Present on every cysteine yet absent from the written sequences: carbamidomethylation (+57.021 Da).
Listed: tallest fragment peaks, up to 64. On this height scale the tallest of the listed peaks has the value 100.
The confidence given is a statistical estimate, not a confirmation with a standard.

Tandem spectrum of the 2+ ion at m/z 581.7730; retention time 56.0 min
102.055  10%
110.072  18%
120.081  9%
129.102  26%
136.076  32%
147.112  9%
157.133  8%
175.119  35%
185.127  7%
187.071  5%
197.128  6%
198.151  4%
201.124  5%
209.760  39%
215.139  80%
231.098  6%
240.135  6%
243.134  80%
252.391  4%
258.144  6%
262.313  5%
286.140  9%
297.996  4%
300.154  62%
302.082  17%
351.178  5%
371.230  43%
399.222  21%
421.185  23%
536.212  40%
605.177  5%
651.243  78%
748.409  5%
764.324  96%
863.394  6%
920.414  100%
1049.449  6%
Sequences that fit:
#1 LEGVIN[Deamidated]DMDR - 99%
Calculated mass: 1161.5336 Da
Error: -1.8 ppm
Explained intensity: 75%
Cleavages seen: 8 of 9
Order not shown by the fragments: M8-D9
Fragment assignments: 920.41 y8, 764.32 y6, 243.13 b2, 215.14 a2, 651.24 y5, 300.15 b3, 371.23 a4, 536.21 y4, 175.12 y1, 421.19 y3, 399.22 b4, 102.06 imm E, 286.14 int. EGV, 863.39 y7, 1049.45 y9, 187.07 int. EG

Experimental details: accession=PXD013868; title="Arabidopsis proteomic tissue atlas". Taxonomy: Arabidopsis thaliana. Sample details: strain: Columbia-0; genotype: wild type. Peptides were produced with trypsin as the protease. Instrument: Q Exactive HF (fragmentation by HCD).